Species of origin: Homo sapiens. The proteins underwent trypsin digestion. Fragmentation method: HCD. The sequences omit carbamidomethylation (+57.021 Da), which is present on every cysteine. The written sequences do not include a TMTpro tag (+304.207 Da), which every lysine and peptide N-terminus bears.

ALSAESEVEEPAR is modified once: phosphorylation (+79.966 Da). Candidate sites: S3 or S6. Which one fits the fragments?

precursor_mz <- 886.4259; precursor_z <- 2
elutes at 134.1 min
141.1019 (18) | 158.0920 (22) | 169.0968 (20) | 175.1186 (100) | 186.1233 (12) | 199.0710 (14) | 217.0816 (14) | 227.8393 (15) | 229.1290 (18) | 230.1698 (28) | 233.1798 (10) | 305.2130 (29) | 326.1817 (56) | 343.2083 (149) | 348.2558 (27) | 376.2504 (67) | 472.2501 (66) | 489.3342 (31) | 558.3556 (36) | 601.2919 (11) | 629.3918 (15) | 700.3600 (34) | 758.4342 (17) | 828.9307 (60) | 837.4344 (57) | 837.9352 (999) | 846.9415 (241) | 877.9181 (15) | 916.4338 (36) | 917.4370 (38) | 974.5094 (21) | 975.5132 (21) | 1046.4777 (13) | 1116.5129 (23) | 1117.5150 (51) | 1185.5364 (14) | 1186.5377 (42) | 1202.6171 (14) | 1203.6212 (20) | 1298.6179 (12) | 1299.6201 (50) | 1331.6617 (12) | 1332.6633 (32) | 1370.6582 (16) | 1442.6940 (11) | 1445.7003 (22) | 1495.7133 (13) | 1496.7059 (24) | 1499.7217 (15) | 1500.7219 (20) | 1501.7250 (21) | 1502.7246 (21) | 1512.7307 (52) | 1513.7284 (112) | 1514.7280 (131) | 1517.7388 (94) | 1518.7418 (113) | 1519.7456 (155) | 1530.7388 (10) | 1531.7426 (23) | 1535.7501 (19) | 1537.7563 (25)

The site is S3, that is, ALS[Phospho]AESEVEEPAR. ion(s): y(8)+ at 916.4338 and y(10)+ at 1116.5129 | fits: S3 | does not fit: S6.

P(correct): 99%
What each peak is:
175.12  y(1)+
343.21  y(3)+
472.25  y(4)+
601.29  y(5)+
700.36  y(6)+
916.43  y(8)+
1116.51  y(10)+
376.25  b(1)+
489.33  b(2)+
158.09  y(1)-NH3+
229.13  y(2)-NH3+
326.18  y(3)-NH3+
1185.54  y(11)-H3PO4+
1298.62  y(12)-H3PO4+
558.36  b(3)-H3PO4+
629.39  b(4)-H3PO4+
758.43  b(5)-H3PO4+
974.51  b(7)-H3PO4+
1202.62  b(9)-H3PO4+
1331.66  b(10)-H3PO4+
348.26  a(1)+
837.43  prec-H3PO4++
305.21  whole tag
917.44  y(8)+ M+1
975.51  b(7)-H3PO4+ M+1
1203.62  b(9)-H3PO4+ M+1